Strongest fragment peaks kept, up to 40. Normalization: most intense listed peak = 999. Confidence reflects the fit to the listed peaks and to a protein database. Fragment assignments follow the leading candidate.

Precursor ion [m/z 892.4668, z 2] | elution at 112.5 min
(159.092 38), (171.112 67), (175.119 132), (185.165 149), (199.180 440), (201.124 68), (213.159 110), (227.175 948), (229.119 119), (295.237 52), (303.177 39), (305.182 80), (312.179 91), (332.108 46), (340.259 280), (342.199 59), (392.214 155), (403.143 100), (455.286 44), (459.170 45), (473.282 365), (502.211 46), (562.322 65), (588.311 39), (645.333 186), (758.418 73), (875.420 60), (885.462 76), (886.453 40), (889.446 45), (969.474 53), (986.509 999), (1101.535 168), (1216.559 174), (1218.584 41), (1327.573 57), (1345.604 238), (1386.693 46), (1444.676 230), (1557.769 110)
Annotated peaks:
- LG internal, 171.112
- y1, 175.119
- IV-CO internal, 185.165
- a2, 199.180
- VE-CO internal, 201.124
- IV internal, 213.159
- b2, 227.175
- VE internal, 229.119
- y2, 303.177
- b3, 340.259
- LIVE internal, 455.286
- VEDD internal, 459.170
- y4, 473.282
- y5, 588.311
- y6, 645.333
- y7, 758.418
- y8, 889.446
- y9-NH3, 969.474
- y9, 986.509
- y10, 1101.535
- y11, 1216.559
- y12, 1345.604
- y13, 1444.676
- y14, 1557.769
First choice: ILIVEDDPMLGDGLQR 99%
Theoretical neutral mass: 1782.9186 Da
Mass error: +0.3 ppm
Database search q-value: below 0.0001
Source protein: DNA-binding response regulator in two-component regulatory system with QseC (qseB, Q1LDT5)
Protein positions: 3-18
Protein's organism: Cupriavidus metallidurans
Residues whose order the peaks leave open: G13-L14

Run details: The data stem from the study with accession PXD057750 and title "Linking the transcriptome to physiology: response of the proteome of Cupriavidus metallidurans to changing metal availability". The sample analysed here came from Cupriavidus metallidurans CH34. Recorded for this sample: medium: Tris-buffered mineral salt medium with sodium gluconate. Peptides were generated by digestion with trypsin. Data were collected with HCD fragmentation on Orbitrap Exploris 480.